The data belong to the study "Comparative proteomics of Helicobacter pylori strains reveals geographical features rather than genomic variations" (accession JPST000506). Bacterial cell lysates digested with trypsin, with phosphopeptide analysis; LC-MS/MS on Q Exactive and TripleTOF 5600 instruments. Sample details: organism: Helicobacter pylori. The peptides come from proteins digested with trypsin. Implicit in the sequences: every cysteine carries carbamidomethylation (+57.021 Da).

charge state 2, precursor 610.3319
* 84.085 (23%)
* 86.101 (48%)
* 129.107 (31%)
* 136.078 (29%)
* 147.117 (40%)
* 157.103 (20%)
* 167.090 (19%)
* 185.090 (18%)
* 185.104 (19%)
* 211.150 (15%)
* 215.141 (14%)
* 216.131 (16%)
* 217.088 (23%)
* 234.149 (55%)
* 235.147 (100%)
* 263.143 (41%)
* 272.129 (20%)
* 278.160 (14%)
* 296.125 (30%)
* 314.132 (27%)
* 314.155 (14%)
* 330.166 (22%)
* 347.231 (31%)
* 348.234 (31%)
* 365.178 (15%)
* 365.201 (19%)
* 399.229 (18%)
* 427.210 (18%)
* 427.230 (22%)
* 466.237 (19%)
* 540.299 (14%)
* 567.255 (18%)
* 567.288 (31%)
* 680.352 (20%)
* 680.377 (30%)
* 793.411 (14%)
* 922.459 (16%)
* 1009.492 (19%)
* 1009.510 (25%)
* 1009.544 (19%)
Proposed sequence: LPSEIITTSMK
Match probability: 99%
Also possible: n/a
Formula: C53H94N12O18S
Mass error: -3.1 ppm
Share of listed intensity explained: 33%
Bonds covered: 9 of 10
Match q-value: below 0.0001
Protein: Glycine--tRNA ligase beta subunit (glyS, Q9ZKM9)
Location: 278-288
Species: Helicobacter pylori
Residues the ladder does not order: L1-P2
Ion assignments: y1 (147.117), y5 (567.288), y6 (680.377), internal PSE-H2O (296.125), internal PSE (314.132), y9 (1009.510), internal SEI (330.166), y4 (466.237), b4 (427.210), a4 (399.229), y8 (922.459), y3 (365.178), b2 (211.150), b5 (540.299), y2 (278.160)